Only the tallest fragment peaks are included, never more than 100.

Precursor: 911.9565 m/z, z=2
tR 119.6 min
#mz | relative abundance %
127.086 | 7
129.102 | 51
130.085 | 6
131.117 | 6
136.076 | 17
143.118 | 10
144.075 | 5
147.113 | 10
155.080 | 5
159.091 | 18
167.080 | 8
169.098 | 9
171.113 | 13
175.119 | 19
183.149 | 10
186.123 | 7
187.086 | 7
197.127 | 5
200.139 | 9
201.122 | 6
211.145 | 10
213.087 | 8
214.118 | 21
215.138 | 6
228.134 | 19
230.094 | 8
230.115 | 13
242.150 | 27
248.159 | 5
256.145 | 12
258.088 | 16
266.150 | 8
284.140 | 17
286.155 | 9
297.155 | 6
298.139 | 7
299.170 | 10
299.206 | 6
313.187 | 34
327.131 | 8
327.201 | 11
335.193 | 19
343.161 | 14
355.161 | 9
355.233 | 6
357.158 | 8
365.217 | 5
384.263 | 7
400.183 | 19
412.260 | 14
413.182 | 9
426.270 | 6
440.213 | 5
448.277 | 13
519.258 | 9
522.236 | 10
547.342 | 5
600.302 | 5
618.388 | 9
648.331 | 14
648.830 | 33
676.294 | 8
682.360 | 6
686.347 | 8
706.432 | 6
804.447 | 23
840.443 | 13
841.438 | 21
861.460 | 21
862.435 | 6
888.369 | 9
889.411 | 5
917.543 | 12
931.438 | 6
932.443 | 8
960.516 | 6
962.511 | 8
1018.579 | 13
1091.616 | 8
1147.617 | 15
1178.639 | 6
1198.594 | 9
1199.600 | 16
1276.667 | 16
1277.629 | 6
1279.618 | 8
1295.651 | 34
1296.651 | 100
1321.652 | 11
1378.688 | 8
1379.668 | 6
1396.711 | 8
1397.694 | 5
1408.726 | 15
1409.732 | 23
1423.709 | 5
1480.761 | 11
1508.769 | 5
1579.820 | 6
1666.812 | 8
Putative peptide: [Carbamidomethyl]-VGEGFEETLGEAVISTK
Estimated confidence: 35%
Also possible: [Carbamidomethyl]-VGEGFEETLGEAVLSTK (35%)
I/L variants: identical fragment masses.
Precursor neutral mass: 1821.898 Da
Explained peaks, assuming the first: 129.102 -> a1, 130.085 -> y1-NH3, 147.113 -> y1, 186.123 -> a2, 214.118 -> b2, 248.159 -> y2, 335.193 -> y3, 343.161 -> b3, 400.183 -> b4, 448.277 -> y4, 547.342 -> y5, 618.388 -> y6, 676.294 -> b6, 804.447 -> y8, 888.369 -> b8-H2O, 917.543 -> y9, 1018.579 -> y10, 1147.617 -> y11, 1276.667 -> y12, 1423.709 -> y13, 1480.761 -> y14, 1666.812 -> y16

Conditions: Taxonomy: Mus musculus. Experimental condition: genotype: wild type. The peptides result from digestion with trypsin. Data were collected with HCD fragmentation on Q Exactive Plus.